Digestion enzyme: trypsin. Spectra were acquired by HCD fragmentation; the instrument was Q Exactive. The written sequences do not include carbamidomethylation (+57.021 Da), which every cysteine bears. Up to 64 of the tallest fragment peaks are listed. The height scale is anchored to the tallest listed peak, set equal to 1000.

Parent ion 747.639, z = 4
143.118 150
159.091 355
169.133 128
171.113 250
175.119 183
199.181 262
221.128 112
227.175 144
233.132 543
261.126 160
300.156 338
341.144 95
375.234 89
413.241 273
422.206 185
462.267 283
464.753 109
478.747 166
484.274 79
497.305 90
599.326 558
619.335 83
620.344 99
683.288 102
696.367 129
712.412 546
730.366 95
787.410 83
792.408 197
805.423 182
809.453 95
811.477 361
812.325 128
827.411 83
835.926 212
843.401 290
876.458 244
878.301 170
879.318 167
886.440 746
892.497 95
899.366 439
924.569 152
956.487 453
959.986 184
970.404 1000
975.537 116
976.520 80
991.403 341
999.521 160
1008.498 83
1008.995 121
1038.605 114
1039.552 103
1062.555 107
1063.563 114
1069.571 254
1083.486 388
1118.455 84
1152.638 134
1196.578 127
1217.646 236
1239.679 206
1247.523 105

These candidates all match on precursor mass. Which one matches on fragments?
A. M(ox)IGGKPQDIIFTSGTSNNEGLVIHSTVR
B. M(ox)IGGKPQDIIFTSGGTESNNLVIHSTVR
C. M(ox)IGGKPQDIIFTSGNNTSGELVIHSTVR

The peptide is M(ox)IGGKPQDIIFTSGGTESNNLVIHSTVR (B). Matched b and y ions by option: 17 for A, 21 for B and 17 for C.

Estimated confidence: almost certain, 99%
Interpreted peaks: 175.119: y1; 199.181: int(II-CO); 227.175: int(II); 233.132: a2; 261.126: b2; 341.144: int(PQD); 375.234: y3; 422.206: b8^2; 462.267: y4; 478.747: b9^2; 599.326: y5; 620.344: y11^2; 712.412: y6; 792.408: y15^2; 811.477: y7; 827.411: y16-NH3^2; 835.926: y16^2; 843.401: b8; 886.440: y17^2; 924.569: y8; 956.487: b9; 959.986: y18^2; 1038.605: y9; 1069.571: b10; 1152.638: y10; 1239.679: y11
Apparently also in the isolation window: GLELIASENFCSR [z=2] - 171.113: b2; 300.156: b3; 413.241: b4; 683.288: y5; 899.366: y7; 970.404: y8; 1083.486: y9; 1196.578: y10